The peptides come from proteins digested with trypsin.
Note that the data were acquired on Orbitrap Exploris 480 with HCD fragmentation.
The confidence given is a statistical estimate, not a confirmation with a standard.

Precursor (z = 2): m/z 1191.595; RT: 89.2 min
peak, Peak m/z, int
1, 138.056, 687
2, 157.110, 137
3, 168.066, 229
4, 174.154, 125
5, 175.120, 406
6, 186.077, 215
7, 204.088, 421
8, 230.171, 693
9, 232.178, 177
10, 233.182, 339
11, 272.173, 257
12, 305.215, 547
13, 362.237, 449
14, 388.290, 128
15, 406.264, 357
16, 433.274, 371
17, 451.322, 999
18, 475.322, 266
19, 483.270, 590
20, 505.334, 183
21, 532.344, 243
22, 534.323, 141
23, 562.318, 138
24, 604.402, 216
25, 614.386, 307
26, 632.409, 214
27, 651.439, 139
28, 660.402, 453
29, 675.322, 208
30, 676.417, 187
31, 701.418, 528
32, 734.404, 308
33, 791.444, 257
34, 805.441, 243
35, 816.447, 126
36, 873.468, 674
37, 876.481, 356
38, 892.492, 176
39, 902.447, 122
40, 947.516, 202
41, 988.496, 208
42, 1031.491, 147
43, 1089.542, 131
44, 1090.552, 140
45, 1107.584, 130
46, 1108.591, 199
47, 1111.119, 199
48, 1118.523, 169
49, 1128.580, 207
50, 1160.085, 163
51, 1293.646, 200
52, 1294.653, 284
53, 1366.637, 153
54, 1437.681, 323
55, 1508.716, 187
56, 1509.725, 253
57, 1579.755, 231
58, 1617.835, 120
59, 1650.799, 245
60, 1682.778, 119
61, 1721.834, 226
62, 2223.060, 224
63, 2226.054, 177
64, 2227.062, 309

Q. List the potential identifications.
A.
1. (tmtpro)-GLGQMTTNADTDGDSYK(tmtpro), almost certain

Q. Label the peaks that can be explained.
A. tag ion at 305.215, b1 at 362.237, y1 at 451.322, b2 at 475.322, b3 at 532.344, y2 at 614.386, a4 at 632.409, b4 at 660.402, y3 at 701.418, b5 at 791.444, y4 at 816.447, y5 at 873.468, b6 at 892.492, y6 at 988.496, y7 at 1089.542, b8-NH3 at 1090.552, b8 at 1107.584, b10 at 1293.646, b10 iso1 at 1294.653, b12 at 1509.725